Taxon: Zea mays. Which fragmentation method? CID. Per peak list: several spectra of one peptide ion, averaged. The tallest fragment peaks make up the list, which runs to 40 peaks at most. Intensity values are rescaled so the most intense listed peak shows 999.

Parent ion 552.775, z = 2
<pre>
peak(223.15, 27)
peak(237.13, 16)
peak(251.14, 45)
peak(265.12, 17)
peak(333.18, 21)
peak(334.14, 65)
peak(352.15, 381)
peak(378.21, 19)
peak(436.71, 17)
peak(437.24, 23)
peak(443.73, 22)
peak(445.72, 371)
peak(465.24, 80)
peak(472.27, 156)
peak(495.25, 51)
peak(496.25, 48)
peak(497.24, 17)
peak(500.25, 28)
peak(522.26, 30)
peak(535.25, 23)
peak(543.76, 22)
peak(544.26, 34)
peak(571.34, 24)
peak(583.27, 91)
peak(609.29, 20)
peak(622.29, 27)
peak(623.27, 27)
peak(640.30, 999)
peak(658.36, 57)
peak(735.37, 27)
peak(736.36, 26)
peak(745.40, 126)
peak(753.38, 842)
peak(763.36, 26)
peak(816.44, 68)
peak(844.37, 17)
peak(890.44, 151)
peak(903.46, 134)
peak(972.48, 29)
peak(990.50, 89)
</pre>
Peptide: DVHLGSYSAR
Confidence: 99%
Mods: none | Chemical formula: C47H73N15O16 | Calculated monoisotopic mass: 1103.5360 Da | Bond coverage: 7 of 9
Peaks accounted for:
* 333.18 = y_3
* 496.25 = y_4
* 583.27 = y_5
* 640.30 = y_6
* 753.38 = y_7
* 890.44 = y_8
* 445.72 = y_8 2+
* 495.25 = y_9 2+
* 352.15 = b_3
* 465.24 = b_4
* 522.26 = b_5
* 609.29 = b_6
* 622.29 = y_6-H2O
* 623.27 = y_6-NH3
* 735.37 = y_7-H2O
* 736.36 = y_7-NH3
* 436.71 = y_8-H2O 2+
* 972.48 = y_9-NH3
* 334.14 = b_3-H2O
* 437.24 = a_4
* 543.76 = parent-H2O 2+
* 544.26 = parent-NH3 2+
* 223.15 = internal HL-CO
* 237.13 = internal VH
* 251.14 = internal HL
* 497.24 = y_4 isotope